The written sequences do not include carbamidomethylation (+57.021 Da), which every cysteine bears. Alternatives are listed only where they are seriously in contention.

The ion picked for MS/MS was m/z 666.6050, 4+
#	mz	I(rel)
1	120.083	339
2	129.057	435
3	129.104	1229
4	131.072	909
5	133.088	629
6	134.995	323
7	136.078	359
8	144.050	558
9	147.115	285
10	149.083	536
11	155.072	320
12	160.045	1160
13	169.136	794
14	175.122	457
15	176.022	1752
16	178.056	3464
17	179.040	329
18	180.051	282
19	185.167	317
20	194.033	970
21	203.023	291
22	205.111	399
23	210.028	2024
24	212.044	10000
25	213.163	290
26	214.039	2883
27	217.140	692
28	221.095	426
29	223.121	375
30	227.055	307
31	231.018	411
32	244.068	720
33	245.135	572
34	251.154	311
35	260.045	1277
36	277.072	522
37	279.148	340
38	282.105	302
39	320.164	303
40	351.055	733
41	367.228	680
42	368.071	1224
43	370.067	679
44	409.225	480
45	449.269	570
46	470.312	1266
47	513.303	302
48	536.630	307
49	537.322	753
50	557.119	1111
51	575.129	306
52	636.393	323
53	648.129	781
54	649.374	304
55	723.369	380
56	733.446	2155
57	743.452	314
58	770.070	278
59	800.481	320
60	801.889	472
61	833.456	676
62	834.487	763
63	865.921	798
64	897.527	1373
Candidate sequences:
#1 LMLHMHVDRDPQEQVTPVKYAR | 90%
Monoisotopic mass: 2662.3472 Da | Explained intensity: 15% | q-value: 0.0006 | Measured neutral mass: 2662.391 Da | Order not fixed by the main ion series: L1-M2, L3-E13, Y20-A21
Peak annotations: 175.122 y1 +R | 409.225 y3 +YA | 537.322 y4 +K | 636.393 y5 +V | 733.446 y6 +P | 367.228 y6²⁺ | 834.487 y7 +T | 245.135 b2 +LM | 801.889 b13²⁺ | 865.921 b14²⁺ +Q | 217.140 a2 | 136.078 imm. Y

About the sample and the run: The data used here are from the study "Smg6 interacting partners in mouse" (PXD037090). Species sampled: Mus musculus. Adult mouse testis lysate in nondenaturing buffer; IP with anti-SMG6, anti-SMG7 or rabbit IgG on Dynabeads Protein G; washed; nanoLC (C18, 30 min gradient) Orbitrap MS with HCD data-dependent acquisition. Sample conditions: material: testis lysate; treatment: immunoprecipitation with anti-SMG7. Digestion was done with trypsin. MS2 spectra: HCD, acquired on LTQ Orbitrap Elite.